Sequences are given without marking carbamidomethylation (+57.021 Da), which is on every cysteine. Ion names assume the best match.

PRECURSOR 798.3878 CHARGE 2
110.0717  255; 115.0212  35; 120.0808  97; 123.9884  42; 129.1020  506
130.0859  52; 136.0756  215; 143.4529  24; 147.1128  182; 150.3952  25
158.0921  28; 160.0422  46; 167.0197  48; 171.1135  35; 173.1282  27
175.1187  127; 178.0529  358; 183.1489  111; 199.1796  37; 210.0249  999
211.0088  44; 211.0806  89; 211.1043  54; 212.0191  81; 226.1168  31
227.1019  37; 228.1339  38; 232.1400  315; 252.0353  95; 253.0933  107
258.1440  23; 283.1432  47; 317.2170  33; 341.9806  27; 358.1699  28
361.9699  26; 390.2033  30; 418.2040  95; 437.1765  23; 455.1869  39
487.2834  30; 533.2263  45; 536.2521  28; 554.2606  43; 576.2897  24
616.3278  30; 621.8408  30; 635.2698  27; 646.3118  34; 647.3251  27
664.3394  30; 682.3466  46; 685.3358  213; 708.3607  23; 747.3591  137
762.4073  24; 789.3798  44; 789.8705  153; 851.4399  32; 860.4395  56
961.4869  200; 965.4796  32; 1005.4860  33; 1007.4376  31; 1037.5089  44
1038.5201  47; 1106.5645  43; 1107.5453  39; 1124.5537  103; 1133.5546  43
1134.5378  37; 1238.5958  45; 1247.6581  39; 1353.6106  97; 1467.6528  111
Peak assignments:
ion	m/z
y1	175.1187
y2	232.1400
y4	418.2040
y5	533.2263
y6	646.3118
y7	747.3591
y8	860.4395
y9	961.4869
y10	1124.5537
y11	1238.5958
y12	1353.6106
y13	1467.6528
b3	358.1699
b5	635.2698
y1-NH3	158.0921
y10-H2O	1106.5645
y10-NH3	1107.5453
y10-NH3++	554.2606
b2-NH3	226.1168
b4-NH3	455.1869
prec-H2O++	789.3798
prec-NH3++	789.8705
Imm-Y	136.0756
Candidates:
1. KNDNYTLTIDADGR (confidence 0.99)
Mass error: +1.5 ppm | Intensity explained: 31% | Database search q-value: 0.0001 | Order not fixed by the main ion series: A11-D12

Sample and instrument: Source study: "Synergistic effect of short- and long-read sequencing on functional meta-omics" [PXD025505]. Recorded for this sample: organism: human gut metagenome; material: feces; clinical group: healthy; extract: protein fraction from sequential DNA/RNA/protein extraction, in-gel tryptic digest. Digestion: trypsin. MS/MS acquired on Q Exactive HF.